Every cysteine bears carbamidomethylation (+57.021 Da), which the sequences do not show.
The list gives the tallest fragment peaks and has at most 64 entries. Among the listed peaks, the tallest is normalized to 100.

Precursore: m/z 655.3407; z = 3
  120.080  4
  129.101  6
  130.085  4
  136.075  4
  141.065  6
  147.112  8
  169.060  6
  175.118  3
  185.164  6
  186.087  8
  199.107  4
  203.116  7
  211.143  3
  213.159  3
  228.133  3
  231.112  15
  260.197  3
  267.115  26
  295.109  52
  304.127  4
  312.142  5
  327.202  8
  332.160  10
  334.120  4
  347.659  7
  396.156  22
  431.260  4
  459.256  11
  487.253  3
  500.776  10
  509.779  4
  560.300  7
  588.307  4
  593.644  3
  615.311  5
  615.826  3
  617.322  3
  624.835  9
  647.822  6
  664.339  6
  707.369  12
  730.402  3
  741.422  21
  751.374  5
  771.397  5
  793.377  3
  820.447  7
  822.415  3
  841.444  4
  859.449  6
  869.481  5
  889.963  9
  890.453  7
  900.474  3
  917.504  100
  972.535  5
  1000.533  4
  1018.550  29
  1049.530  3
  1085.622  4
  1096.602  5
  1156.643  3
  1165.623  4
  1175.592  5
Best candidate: ANPTASEHALIEIENNIK
Posterior probability: 90%
Modifications: none
Chemical formula: C84H138N24O30
Mass error: -0.4 ppm
Share of listed intensity explained: 14%
Bond coverage: 10 of 17
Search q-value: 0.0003
From protein: Uncharacterized protein (CELE_T19B4.5, P91453)
Residues: 192-209
Organism: Caenorhabditis elegans
Observed mass: 1963.000 Da
Residues whose order the peaks leave open: A1-N2, T4-H8, E14-N16
What each peak is: 129.10 = y1-H2O, 130.09 = y1-NH3, 147.11 = y1, 169.06 = b2-NH3, 186.09 = b2, 260.20 = y2, 593.64 = y16+++, 617.32 = y5, 730.40 = y6, 841.44 = y15++, 859.45 = y7, 889.96 = y16++, 972.54 = y8, 1085.62 = y9, 1156.64 = y10

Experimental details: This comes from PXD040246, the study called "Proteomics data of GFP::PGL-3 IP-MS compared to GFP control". The material is from Caenorhabditis elegans. Conditions of this sample: material: embryos; treatment: heat stress (26 °C); extract: GFP-Trap immunoprecipitation. Digestion of the proteins employed trypsin. Recorded with HCD fragmentation (instrument: Orbitrap Exploris 480).